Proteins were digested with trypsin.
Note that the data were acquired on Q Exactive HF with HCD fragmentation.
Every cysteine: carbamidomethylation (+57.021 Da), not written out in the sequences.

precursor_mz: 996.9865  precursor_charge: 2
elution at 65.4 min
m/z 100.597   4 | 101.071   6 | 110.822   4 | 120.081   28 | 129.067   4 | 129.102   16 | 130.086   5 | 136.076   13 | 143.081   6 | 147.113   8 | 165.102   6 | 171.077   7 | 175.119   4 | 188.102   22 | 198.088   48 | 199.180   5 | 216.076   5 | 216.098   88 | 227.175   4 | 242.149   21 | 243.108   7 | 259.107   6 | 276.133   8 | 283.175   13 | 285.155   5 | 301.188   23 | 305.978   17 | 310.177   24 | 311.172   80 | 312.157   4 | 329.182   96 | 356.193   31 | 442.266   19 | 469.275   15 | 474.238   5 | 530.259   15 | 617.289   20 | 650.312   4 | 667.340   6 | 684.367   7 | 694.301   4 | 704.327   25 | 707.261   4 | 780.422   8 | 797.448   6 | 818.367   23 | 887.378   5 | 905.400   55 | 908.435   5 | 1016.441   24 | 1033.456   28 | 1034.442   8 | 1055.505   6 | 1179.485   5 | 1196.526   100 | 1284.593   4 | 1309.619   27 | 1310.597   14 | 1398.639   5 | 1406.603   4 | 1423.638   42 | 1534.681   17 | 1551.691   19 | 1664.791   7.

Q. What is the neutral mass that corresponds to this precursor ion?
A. Evaluating 2 × (m/z − 1.00728) gives 1991.958 Da.

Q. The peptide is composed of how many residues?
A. The peptide is 17 residues long.

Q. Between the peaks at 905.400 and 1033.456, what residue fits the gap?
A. The gap is 128.056, which matches glutamine (Q), residue mass 128.059.

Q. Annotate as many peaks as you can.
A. 147.113 -> y1 | 310.177 -> y2 | 530.259 -> y4 | 617.289 -> y5 | 704.327 -> y6 | 818.367 -> y7 | 905.400 -> y8 | 1033.456 -> y9 | 1196.526 -> y10 | 1309.619 -> y11 | 1423.638 -> y12 | 1551.691 -> y13 | 1664.791 -> y14 | 216.098 -> b2 | 329.182 -> b3 | 442.266 -> b4 | 684.367 -> b6 | 797.448 -> b7 | 129.102 -> y1-18 | 130.086 -> y1-17 | 887.378 -> y8-18 | 1016.441 -> y9-17 | 1179.485 -> y10-17 | 1406.603 -> y12-17 | 1534.681 -> y13-17 | 198.088 -> b2-18 | 311.172 -> b3-18 | 312.157 -> b3-17 | 667.340 -> b6-17 | 780.422 -> b7-17 | 188.102 -> a2 | 301.188 -> a3 | 199.180 -> int. II-28 | 227.175 -> int. II | 242.149 -> int. IQ | 243.108 -> int. QN | 356.193 -> int. IQN | 469.275 -> int. IIQN | 101.071 -> Imm-Q | 136.076 -> Imm-Y

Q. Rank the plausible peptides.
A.
1. NTIIQNIYQSNSSGYYK 0.99

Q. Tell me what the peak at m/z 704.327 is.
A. The signal at m/z 704.327 is annotated y6: the last 6 residues (SSGYYK), charge 1+.

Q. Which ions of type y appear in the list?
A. y1, y2, y4, y5, y6, y7, y8, y9, y10, y11, y12, y13 and y14.